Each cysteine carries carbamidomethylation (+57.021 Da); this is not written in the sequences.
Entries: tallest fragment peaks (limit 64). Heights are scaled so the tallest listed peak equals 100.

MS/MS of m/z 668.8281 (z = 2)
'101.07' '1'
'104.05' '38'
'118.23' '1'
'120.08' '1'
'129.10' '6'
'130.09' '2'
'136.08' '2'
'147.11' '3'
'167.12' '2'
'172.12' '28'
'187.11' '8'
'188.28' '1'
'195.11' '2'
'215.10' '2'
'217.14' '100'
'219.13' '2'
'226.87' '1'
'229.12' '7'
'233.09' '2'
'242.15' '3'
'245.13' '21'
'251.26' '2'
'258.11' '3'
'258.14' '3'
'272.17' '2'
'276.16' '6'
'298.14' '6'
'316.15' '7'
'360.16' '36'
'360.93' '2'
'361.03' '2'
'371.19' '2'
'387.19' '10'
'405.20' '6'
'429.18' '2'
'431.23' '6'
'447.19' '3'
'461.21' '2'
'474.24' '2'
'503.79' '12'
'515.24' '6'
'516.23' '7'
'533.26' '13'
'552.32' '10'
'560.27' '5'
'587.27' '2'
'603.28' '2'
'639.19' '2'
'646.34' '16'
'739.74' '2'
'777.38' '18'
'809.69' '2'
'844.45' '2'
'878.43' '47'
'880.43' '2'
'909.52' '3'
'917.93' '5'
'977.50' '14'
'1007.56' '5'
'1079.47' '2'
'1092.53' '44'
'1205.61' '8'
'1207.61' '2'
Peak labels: y1 = 147.11 | y2 = 276.16 | y3 = 405.20 | y4 = 533.26 | y5 = 646.34 | y6 = 777.38 | y7 = 878.43 | y8 = 977.50 | y9 = 1092.53 | y10 = 1205.61 | b2 = 245.13 | b3 = 360.16 | b5 = 560.27 | y1-H2O = 129.10 | y1-NH3 = 130.09 | y2-H2O = 258.14 | y3-H2O = 387.19 | y4-H2O = 515.24 | y4-NH3 = 516.23 | a2 = 217.14 | internal-DV-CO = 187.11 | internal-DV = 215.10 | internal-LD = 229.12 | internal-TM = 233.09 | internal-LQ = 242.15 | internal-QE = 258.11 | internal-DVT-H2O = 298.14 | internal-DVT = 316.15 | internal-LQE = 371.19 | internal-DVTM = 447.19 | internal-TMLQ = 474.24 | Imm-Q = 101.07 | Imm-M = 104.05
Candidate sequences: {"MLDVTMLQEEK": "99%"}
Theoretical neutral mass: 1335.6414 Da; Mass error: +0.2 ppm; Matched intensity: 80%; Protein: Son of sevenless homolog 1 (SOS1, Q07889); Position in protein: 553-563; Taxon: Homo sapiens; Order not shown by the fragments: none

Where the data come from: The sample material stems from Homo sapiens. Conditions of this sample: material: cells; treatment: EGF; extract: EGFR immunoprecipitate; method: AP-MS, Q Exactive. The digesting enzyme was trypsin. Frag. method: HCD.